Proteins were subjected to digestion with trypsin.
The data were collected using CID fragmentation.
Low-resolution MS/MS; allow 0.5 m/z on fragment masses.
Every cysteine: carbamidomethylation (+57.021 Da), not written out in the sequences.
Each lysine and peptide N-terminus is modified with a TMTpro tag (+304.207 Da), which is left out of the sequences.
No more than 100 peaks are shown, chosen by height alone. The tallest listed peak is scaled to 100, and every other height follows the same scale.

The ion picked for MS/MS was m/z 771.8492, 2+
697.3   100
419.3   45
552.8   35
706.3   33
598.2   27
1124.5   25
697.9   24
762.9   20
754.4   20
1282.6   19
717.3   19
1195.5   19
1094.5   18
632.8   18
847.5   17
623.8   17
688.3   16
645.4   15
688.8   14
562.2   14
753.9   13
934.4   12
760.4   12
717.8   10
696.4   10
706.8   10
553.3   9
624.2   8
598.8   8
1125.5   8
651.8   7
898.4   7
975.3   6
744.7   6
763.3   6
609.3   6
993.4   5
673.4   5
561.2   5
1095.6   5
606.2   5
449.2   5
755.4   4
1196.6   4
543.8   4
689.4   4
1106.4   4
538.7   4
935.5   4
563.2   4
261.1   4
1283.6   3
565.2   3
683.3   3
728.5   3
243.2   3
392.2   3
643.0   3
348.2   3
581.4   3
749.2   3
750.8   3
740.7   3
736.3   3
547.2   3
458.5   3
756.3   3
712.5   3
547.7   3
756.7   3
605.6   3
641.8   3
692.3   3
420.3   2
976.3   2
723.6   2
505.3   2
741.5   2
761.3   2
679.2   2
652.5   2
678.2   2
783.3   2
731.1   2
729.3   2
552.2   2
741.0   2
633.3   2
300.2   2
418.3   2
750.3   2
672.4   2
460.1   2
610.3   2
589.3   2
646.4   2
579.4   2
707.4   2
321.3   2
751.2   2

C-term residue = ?
L/I = leucine or isoleucine.

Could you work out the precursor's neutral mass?
A neutral mass of 1541.684 Da follows from (m/z − 1.00728) × 2.

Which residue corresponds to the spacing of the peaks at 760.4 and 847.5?
A residue mass of 87.0, that of serine (S), matches the observed gap of 87.1.

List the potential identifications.
  NPEDSSCTSEI - firm, 99%

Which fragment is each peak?
y2-18 = 243.2, y2 = 261.1, y3 = 348.2, b1 = 419.3, b1 13C = 420.3, y4 = 449.2, y5 = 609.3, y5 13C = 610.3, b3 = 645.4, b3 13C = 646.4, y6 = 696.4, b4 = 760.4, b4 13C = 761.3, prec-18^2 = 762.9, y7 = 783.3, b5 = 847.5, y8 = 898.4, b6 = 934.4, b6 13C = 935.5, b7 = 1094.5, b7 13C = 1095.6, y10-18 = 1106.4, y10 = 1124.5, y10 13C = 1125.5, b8 = 1195.5, b8 13C = 1196.6, b9 = 1282.6, b9 13C = 1283.6

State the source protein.
ADP-ribosyl cyclase/cyclic ADP-ribose hydrolase 1 (CD38, P28907), residues 290 to 300.

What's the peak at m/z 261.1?
The ion y2 gives the peak at m/z 261.1; it corresponds to the last 2 residues (EI), charge 1+.